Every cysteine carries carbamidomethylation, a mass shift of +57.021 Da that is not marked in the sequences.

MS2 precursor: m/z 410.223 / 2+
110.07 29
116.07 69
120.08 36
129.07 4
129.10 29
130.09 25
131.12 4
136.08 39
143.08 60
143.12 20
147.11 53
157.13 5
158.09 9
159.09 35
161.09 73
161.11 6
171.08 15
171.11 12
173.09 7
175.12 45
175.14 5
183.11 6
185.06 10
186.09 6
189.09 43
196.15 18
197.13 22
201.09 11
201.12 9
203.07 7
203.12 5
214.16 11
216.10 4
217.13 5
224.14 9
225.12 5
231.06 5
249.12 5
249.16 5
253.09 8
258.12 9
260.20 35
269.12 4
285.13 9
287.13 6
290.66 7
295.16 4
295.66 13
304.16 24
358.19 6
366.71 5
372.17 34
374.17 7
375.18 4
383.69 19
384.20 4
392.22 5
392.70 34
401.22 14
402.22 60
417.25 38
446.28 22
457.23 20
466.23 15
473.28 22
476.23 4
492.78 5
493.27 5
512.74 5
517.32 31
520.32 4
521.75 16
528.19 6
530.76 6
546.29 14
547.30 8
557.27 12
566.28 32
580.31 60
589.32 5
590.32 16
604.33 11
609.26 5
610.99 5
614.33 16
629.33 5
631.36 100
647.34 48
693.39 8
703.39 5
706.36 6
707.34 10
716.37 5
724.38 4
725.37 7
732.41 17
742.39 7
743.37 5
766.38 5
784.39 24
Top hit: STNAWLK, probability 99%
Monoisotopic mass: 818.4287 Da | Bonds covered: 6 of 6 | From protein: Cd155 (Pvr, Q91WP1) | Location: 134-140 | Organism: Mus musculus | Precursor neutral mass: 818.431 Da | Order not shown by the fragments: none
Fragment assignments:
129.10 → y1-H2O
130.09 → y1-NH3
147.11 → y1
159.09 → immonium W
161.09 → a2
171.08 → b2-H2O
189.09 → b2
260.20 → y2
269.12 → internal-TNA-H2O
287.13 → internal-TNA
358.19 → y6-NH3++
366.71 → y6++
372.17 → internal-NAW
374.17 → b4
401.22 → prec-H2O++
446.28 → y3
517.32 → y4
614.33 → y5-NH3
631.36 → y5
732.41 → y6
Probable co-eluting peptide: VAEFHTELER [z=3] - b2 171.11, y1 175.12, y2 304.16, y3 417.25, y4 546.29, y5 647.34, y6 784.39

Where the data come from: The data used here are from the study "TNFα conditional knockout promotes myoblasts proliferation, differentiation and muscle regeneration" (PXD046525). The sample comes from Mus musculus. The sample: material: primary myoblasts; genotype: floxed control (Tnf flox); time: 2 days differentiation; extract: cytoplasmic protein fraction. Enzyme: trypsin. Fragment spectra were generated by HCD and measured on Orbitrap Exploris 480.